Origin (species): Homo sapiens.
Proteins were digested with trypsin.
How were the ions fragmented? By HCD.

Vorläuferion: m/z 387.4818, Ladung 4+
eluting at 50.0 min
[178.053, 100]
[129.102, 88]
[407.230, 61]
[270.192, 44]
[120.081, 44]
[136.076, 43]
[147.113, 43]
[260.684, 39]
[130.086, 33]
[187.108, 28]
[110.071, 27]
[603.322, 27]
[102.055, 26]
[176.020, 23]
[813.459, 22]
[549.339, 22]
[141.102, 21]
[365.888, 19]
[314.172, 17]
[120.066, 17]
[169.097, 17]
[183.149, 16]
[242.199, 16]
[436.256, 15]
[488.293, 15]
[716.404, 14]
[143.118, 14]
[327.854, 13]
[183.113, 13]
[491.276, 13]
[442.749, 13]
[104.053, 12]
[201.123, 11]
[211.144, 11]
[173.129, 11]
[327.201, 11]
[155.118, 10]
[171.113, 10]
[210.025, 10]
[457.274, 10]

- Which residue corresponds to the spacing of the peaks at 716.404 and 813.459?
  Observed 97.055, residue mass 97.053, matched to proline (P).

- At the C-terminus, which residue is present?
  The residue is lysine (K).

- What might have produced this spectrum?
  QVKPLPAPLDGQRK
Assignment confidence: 0.99

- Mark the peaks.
  129.102 is y1-18, 130.086 is y1-17, 147.113 is y1, 327.854 is y9^3, 407.230 is y7^2, 436.256 is b4-17, 442.749 is y8^2, 488.293 is y4, 491.276 is y9^2, 549.339 is b5-17, 603.322 is y5, 716.404 is y6, 813.459 is y7

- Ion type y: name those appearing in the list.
  y1, y4, y5, y6, y7, y8 and y9.

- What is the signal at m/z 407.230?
  At m/z 407.230: y7^2, corresponding to the last 7 residues (PLDGQRK), charge 2+.

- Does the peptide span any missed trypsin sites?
  Cleavage did not occur after R13; the total is 1.